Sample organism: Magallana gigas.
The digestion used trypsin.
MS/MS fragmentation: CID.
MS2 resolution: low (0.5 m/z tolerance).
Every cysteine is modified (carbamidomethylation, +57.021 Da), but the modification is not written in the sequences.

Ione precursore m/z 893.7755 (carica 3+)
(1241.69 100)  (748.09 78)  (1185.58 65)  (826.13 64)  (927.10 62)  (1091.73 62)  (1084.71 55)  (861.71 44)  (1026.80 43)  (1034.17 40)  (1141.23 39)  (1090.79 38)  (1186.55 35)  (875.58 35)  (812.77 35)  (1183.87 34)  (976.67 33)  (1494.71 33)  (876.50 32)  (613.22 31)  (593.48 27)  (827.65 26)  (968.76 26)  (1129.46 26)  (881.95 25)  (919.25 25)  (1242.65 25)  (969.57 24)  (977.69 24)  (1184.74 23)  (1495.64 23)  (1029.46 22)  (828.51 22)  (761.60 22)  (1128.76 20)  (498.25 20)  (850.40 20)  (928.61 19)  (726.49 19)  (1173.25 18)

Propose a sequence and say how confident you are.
{"GLDILSEVAMRPVISDEQIDYCR": "99%"}

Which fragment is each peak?
748.09 is y(12)++ or b(14)++, 1185.58 is y(9) or b(11), 826.13 is y(13)++, 927.10 is y(15)++, 1091.73 is b(20)++, 1084.71 is y(18)++, 1034.17 is b(19)++, 1141.23 is y(19)++, 976.67 is y(16)++, 1494.71 is y(12), 613.22 is y(4), 593.48 is b(11)++ or y(9)++, 827.65 is b(8), 968.76 is b(18)-H2O++, 1495.64 is y(12) isotope, 1029.46 is b(10), 498.25 is y(3), 726.49 is y(5), 1173.25 is b(21)++

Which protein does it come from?
Mitochondrial-processing peptidase subunit alpha (CGI_10011428, K1PQM1), residues 156 to 178 (shared; other genes: 1).

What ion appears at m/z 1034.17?
m/z: 1034.17 | Ion: b(19)++ | Description: the first 19 residues (GLDILSEVAMRPVISDEQI), charge 2+